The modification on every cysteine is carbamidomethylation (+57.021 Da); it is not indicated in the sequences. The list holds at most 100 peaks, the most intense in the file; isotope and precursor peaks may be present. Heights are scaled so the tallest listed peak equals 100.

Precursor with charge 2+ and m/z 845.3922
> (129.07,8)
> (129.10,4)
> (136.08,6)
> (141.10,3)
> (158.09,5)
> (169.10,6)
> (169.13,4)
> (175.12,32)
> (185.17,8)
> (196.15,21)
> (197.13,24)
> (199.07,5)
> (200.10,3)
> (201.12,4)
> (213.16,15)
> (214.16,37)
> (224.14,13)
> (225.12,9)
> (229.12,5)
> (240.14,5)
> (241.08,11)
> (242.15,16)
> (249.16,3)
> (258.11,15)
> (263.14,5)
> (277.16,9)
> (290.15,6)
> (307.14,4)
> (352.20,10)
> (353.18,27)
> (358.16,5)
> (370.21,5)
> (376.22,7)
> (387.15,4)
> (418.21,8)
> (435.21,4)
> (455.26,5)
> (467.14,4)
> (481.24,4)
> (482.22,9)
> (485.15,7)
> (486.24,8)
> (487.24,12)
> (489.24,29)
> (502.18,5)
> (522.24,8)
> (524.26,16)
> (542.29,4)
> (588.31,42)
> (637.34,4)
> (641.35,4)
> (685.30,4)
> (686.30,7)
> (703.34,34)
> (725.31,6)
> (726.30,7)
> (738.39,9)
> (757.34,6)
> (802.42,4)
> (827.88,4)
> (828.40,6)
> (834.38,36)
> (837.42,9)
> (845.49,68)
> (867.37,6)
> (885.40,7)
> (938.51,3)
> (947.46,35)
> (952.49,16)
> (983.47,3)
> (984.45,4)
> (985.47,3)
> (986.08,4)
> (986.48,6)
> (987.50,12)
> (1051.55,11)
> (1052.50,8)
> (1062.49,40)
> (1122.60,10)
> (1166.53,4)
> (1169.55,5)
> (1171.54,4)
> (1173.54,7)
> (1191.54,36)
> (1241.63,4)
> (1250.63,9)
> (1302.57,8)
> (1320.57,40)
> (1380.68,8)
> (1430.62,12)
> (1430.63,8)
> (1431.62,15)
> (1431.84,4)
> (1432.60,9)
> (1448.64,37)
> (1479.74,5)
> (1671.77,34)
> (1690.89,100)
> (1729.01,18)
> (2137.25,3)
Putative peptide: QIQEEDLMDVAQDR
ID confidence: 0.99
Modified residues: none
Formula: C68H112N20O28S
Theoretical neutral mass: 1688.7676 Da
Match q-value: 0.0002
Source protein: Uncharacterized protein (SRIMR7_10575, A0ABY3YZ62)
Residues: 12-25
Precursor neutral mass: 1688.770 Da
Residues the ladder does not order: Q1-I2
Annotated peaks: 158.09 (y1-NH3), 175.12 (y1), 200.10 (internal-AQ), 201.12 (internal-DL-CO), 214.16 (a2), 224.14 (b2-H2O), 225.12 (b2-NH3), 229.12 (internal-DL), 242.15 (b2), 258.11 (internal-QE), 290.15 (y2), 352.20 (b3-H2O), 353.18 (b3-NH3), 358.16 (internal-EDL), 370.21 (b3), 387.15 (internal-QEE), 418.21 (y3), 481.24 (b4-H2O), 482.22 (b4-NH3), 489.24 (y4), 502.18 (internal-QEED), 588.31 (y5), 703.34 (y6), 725.31 (b6-H2O), 726.30 (b6-NH3), 834.38 (y7), 947.46 (y8), 1062.49 (y9), 1191.54 (y10), 1302.57 (y11-H2O), 1320.57 (y11), 1430.62 (y12-H2O), 1431.62 (y12-NH3), 1448.64 (y12)

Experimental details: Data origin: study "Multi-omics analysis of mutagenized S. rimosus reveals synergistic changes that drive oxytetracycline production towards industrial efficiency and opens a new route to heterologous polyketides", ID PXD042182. Sample species: Streptomyces rimosus subsp. rimosus. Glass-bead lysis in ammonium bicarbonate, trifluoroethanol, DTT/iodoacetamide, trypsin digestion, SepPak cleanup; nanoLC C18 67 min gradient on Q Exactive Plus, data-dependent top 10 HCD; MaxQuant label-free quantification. Sample details: material: cells. The digesting enzyme was trypsin. Fragments with a clear isotope pattern were recalculated as singly charged ions.